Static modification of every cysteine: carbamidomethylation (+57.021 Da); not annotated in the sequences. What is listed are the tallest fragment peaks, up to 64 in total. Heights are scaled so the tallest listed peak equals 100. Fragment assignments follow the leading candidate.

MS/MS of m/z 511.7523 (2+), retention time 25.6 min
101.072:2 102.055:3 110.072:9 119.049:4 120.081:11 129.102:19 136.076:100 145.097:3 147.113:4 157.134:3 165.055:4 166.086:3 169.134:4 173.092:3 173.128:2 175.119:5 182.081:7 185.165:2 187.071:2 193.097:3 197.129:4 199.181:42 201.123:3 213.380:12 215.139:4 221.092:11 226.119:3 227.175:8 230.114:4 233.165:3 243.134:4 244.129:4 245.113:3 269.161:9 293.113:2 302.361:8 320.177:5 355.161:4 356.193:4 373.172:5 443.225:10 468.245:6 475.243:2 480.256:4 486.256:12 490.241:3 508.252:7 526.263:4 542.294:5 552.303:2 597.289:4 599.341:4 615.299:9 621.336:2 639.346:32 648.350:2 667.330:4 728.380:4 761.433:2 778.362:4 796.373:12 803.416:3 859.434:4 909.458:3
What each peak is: imm. H at 110.07, imm. Y at 136.08, int. PV-CO at 169.13, a2+ at 193.10, int. PV at 197.13, b2+ at 221.09, y2+ at 269.16, y6++ at 320.18, y3+ at 356.19, y4+ at 443.23, int. PVSSH at 508.25, y5+ at 542.29, y6-H2O+ at 621.34, y6+ at 639.35, y8+ at 859.43
Best match: YGYPVSSHL - 0.99
Formula: C48H67N11O14
Precursor error: +3.1 ppm
Matched intensity: 44%
Precursor neutral mass: 1021.490 Da
Order taken from the database: H8-L9

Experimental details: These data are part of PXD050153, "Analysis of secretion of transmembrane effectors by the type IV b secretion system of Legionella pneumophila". The sample material stems from Legionella pneumophila. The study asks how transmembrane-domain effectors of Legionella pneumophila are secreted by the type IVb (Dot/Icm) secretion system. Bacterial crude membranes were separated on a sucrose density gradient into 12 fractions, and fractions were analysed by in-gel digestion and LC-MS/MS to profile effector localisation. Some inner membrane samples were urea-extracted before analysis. Proteolysis was carried out with trypsin. MS instrument: Q Exactive | fragmentation: HCD.